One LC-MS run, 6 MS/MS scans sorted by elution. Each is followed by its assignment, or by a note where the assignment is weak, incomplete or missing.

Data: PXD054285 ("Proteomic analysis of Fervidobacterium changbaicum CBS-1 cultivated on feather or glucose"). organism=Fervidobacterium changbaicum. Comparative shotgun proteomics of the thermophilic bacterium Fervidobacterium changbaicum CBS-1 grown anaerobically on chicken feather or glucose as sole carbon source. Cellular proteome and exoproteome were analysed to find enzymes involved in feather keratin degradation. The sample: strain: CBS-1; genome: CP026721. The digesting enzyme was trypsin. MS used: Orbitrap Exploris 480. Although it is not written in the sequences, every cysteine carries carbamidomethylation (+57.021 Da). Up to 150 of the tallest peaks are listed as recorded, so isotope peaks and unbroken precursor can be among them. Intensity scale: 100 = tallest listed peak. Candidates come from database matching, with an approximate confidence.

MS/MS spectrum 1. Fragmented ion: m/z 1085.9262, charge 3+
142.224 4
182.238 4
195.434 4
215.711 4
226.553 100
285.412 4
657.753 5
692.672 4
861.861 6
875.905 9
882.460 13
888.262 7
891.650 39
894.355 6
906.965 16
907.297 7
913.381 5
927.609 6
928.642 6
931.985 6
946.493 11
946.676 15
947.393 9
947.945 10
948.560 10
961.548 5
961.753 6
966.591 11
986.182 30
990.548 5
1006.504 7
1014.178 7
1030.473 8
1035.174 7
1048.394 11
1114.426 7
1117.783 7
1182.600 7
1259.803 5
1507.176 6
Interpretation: unassigned

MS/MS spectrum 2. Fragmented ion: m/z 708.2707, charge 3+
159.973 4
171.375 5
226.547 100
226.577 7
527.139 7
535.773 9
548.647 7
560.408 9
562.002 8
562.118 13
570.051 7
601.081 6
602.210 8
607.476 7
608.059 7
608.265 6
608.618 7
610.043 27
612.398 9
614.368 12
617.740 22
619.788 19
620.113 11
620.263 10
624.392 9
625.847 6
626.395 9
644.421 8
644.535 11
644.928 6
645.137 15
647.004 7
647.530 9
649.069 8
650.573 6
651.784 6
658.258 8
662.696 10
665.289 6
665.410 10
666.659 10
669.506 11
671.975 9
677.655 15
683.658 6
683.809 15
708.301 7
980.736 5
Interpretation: no peptide assigned

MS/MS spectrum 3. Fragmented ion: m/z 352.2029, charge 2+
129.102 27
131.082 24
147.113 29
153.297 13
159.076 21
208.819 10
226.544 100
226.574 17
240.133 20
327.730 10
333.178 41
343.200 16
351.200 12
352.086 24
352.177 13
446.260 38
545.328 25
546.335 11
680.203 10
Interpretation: GTVLGEK
ID confidence: 85%
Also possible: none found
PTMs: none | Error: +0.1 ppm | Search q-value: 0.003
Ions assigned:
  147.113 y1
  333.178 y3
  446.260 y4
  545.328 y5
  159.076 b2
  129.102 y1-H2O
  240.133 b3-H2O
  131.082 a2
  343.200 p-H2O(2+)
  546.335 y5 13C

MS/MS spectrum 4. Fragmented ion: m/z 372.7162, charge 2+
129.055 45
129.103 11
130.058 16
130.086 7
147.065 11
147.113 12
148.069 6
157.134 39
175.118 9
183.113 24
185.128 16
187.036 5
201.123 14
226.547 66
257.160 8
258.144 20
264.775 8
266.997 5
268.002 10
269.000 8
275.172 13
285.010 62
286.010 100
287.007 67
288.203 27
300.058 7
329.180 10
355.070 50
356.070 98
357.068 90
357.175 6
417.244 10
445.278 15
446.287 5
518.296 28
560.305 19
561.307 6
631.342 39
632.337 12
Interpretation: LADINAK
ID confidence: 75%
Also possible: none found
Ions assigned:
  147.113 y1
  445.278 y4
  560.305 y5
  631.342 y6
  185.128 b2
  129.103 y1-H2O
  130.086 y1-NH3
  201.123 y2-NH3
  157.134 a2
  561.307 y5 13C

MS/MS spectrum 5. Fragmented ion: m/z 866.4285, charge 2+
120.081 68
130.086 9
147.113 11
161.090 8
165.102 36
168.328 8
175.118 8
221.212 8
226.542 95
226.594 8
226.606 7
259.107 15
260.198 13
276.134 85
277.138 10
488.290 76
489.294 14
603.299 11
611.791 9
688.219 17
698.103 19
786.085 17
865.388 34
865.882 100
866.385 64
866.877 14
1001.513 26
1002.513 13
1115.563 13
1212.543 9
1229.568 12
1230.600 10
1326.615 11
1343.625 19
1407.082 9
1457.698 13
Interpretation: FQLNNNGNLNDPMIK
ID confidence: 99%
Also possible: none found
PTMs: none | Error: +0.8 ppm | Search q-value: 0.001
Ions assigned:
  147.113 y1
  260.198 y2
  488.290 y4
  1001.513 y9
  1115.563 y10
  1343.625 y12
  276.134 b2
  130.086 y1-NH3
  1212.543 y11-NH3
  1326.615 y12-NH3
  259.107 b2-NH3
  120.081 imm(F)
  277.138 b2 13C
  489.294 y4 13C
  1002.513 y9 13C

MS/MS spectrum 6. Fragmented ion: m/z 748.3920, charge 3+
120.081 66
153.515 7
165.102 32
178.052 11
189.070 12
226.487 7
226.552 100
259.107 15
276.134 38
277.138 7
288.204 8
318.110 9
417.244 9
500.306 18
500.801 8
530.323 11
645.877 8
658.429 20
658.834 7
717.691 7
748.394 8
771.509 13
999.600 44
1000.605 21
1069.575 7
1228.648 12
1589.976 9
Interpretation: FQLNNNGNLNDPMIKIELR
ID confidence: 90%
Also possible: none found
PTMs: none | Error: +0.6 ppm | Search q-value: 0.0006
Ions assigned:
  288.204 y2
  417.244 y3
  530.323 y4
  658.429 y5
  771.509 y6
  999.600 y8
  500.306 y8(2+)
  1228.648 y10
  276.134 b2
  259.107 b2-NH3
  748.394 p(3+)
  120.081 imm(F)
  277.138 b2 13C
  1000.605 y8 13C